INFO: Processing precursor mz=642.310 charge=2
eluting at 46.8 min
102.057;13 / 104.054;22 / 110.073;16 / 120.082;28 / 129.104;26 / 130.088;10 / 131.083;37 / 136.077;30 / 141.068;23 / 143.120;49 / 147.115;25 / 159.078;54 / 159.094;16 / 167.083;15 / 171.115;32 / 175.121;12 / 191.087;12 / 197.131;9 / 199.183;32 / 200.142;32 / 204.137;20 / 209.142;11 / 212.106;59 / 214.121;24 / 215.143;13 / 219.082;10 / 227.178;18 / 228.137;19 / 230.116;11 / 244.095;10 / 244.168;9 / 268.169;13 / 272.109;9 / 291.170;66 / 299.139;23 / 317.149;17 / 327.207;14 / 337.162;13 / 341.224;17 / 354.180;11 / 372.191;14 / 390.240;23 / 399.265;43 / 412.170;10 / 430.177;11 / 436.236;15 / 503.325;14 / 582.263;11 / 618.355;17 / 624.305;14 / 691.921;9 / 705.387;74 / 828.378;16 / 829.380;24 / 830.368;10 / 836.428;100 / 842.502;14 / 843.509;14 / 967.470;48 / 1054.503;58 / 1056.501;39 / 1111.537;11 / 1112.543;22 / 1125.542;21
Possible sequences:
* ASASMMSDLVSGK (prob. 99%)
Theoretical neutral mass: 1282.5897 Da
Explained intensity: 52%
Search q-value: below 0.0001
Precursor neutral mass: 1282.605 Da
Residues whose order the peaks leave open: A1-S2
Assigned peaks: y(1) at 147.115, y(2) at 204.137, y(3) at 291.170, y(4) at 390.240, y(5) at 503.325, y(6) at 618.355, y(7) at 705.387, y(8) at 836.428, y(9) at 967.470, y(10) at 1054.503, y(11) at 1125.542, b(2) at 159.078, b(3) at 230.116, b(4) at 317.149, y(1)-18 at 129.104, y(1)-17 at 130.088, b(2)-18 at 141.068, b(3)-18 at 212.106, b(4)-18 at 299.139, b(5)-18 at 430.177, a(2) at 131.083, int SM-28 at 191.087, int SM at 219.082, Imm-M at 104.054

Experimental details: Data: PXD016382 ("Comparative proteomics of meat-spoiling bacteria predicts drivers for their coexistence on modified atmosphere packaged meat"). Five meat-spoiling bacteria (Brochothrix thermosphacta and four lactic acid bacteria of the genera Carnobacterium and Leuconostoc) were grown in a meat simulation medium under constant aeration with air, 100% N2, 30% CO2/70% O2 or 30% CO2/70% N2. The study asks how oxygen and carbon dioxide reshape each species' proteome, using label-free quantitative proteomics of exponential-phase cells from triplicate cultures. Sample conditions: material: bacterial cells; medium: meat simulation medium; time: exponential growth phase. The protein sample was treated with trypsin for digestion. These are HCD spectra acquired on Q Exactive HF-X.